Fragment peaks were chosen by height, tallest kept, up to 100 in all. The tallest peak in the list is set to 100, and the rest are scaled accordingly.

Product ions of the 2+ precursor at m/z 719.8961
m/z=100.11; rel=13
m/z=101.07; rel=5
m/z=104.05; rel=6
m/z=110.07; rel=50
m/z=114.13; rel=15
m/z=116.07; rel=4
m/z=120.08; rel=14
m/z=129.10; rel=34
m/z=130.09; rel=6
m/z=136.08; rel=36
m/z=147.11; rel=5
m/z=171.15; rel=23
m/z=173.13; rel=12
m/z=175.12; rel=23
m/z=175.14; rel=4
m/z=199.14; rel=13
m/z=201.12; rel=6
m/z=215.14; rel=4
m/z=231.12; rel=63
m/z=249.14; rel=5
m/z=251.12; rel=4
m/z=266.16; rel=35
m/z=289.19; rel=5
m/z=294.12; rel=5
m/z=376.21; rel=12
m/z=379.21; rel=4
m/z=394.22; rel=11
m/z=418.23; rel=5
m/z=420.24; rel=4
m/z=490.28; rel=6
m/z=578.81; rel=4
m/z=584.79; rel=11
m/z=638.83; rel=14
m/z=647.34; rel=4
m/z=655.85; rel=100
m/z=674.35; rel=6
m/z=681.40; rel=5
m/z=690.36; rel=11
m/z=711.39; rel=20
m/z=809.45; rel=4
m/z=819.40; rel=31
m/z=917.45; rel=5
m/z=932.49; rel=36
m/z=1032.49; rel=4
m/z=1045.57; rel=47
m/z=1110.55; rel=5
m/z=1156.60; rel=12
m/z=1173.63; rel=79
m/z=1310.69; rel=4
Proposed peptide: KHQLLEAEMLAR
Match confidence: near certain
PTMs: none; Molecular formula: C62H107N19O18S; Mass error: +1.0 ppm; Cleavages seen: 8 of 11; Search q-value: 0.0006
Peak annotations: 655.85: y11++, 1173.63: y10+, 110.07: imm(H), 1045.57: y9+, 932.49: y8+, 266.16: b2+, 819.40: y7+, 175.12: y1+, 711.39: precursor-NH3++, 376.21: b3-H2O+, 1156.60: y10-NH3+, 394.22: b3+, 690.36: y6+, 104.05: imm(M), 490.28: y4+, 101.07: imm(Q), 249.14: b2-NH3+, 379.21: internal HQL, 647.34: y11-NH3++, 1310.69: y11+

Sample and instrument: Species of origin: Mus musculus. Sample details: material: brain. Protein cleavage by trypsin. Recorded on Q Exactive.